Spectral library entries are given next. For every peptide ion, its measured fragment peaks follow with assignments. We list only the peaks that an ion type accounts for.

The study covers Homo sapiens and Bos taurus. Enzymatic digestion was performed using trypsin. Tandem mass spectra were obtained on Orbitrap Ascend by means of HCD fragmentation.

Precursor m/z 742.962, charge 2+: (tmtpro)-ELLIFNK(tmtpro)
```
pk 305.213 255 [intact tag]
pk 434.253 698 [b(1)]
pk 451.319 562 [y(1)]
pk 547.333 714 [b(2)]
pk 548.346 157 [y(2)-NH3]
pk 565.358 356 [y(2)]
pk 660.413 1000 [b(3)]
pk 712.424 995 [y(3)]
pk 733.964 225 [prec-H2O(2+)]
pk 734.436 324 [prec-NH3(2+)]
pk 773.508 802 [b(4)]
pk 825.491 569 [y(4)]
pk 920.559 260 [b(5)]
pk 938.576 347 [y(5)]
pk 1034.605 252 [b(6)]
pk 1051.667 430 [y(6)]
```
Assignment confidence: 99%

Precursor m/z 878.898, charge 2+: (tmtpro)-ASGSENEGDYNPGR
```
pk 175.116 247 [y(1)]
pk 312.163 324 [y(3)-NH3]
pk 329.191 306 [y(3)]
pk 376.246 330 [b(1)]
pk 426.203 146 [y(4)-NH3]
pk 463.289 151 [b(2)]
pk 606.293 1000 [y(5)]
pk 736.373 130 [b(5)]
pk 778.340 197 [y(7)]
pk 870.396 337 [prec-NH3(2+)]
pk 1021.419 108 [y(9)]
pk 1022.431 122 [y(9) 13C]
pk 1151.510 639 [b(9)]
pk 1381.584 241 [y(13)]
pk 1428.611 296 [b(11)]
```
Assignment confidence: 99%

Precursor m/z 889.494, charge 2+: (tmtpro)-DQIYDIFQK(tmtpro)
```
pk 305.210 333 [intact tag]
pk 420.236 636 [b(1)]
pk 451.314 823 [y(1)]
pk 548.296 290 [b(2)]
pk 579.373 319 [y(2)]
pk 661.382 657 [b(3)]
pk 726.442 909 [y(3)]
pk 824.438 333 [b(4)]
pk 839.519 565 [y(4)]
pk 880.512 361 [prec-H2O(2+)]
pk 880.970 660 [prec-NH3(2+)]
pk 939.457 1000 [b(5)]
pk 1052.553 570 [b(6)]
pk 1117.614 572 [y(6)]
pk 1199.634 413 [b(7)]
pk 1327.657 428 [b(8)]
```
Assignment confidence: 99%